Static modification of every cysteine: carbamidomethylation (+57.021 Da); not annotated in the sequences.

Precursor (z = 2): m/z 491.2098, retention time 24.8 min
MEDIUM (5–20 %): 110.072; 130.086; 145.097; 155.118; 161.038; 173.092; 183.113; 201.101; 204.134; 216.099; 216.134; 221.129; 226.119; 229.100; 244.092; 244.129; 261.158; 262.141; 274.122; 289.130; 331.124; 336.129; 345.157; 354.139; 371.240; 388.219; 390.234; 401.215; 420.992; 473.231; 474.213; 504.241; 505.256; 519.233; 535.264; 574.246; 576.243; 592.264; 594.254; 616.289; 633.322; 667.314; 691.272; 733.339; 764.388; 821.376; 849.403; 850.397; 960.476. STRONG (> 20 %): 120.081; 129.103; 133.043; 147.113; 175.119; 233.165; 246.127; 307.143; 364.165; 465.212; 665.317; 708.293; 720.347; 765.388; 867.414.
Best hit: CLNETCGK [near certain]
Monoisotopic mass: 980.4056 Da | Error: -0.5 ppm | Explained intensity: 37% | Source protein: Uncharacterized protein (g.14322, A0A1B6EY59) | Peptide ends: one end was not made by the enzyme
Ion assignments: y1-H2O 129.103, y1-NH3 130.086, a1 133.043, y1 147.113, y2 204.134, a2 246.127, b2 274.122, y3 364.165, y4 465.212, y5-H2O 576.243, y5 594.254, y6-NH3 691.272, y6 708.293, y7 821.376

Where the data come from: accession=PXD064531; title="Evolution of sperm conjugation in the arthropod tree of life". Sample details: organism: Cuerna striata; material: spermatostyles (pooled from several males); extract: SDS-PAGE gel slice, in-gel tryptic digest; fraction: gel slice 4. Peptides were produced with trypsin as the protease. MS instrument: Orbitrap Fusion Lumos.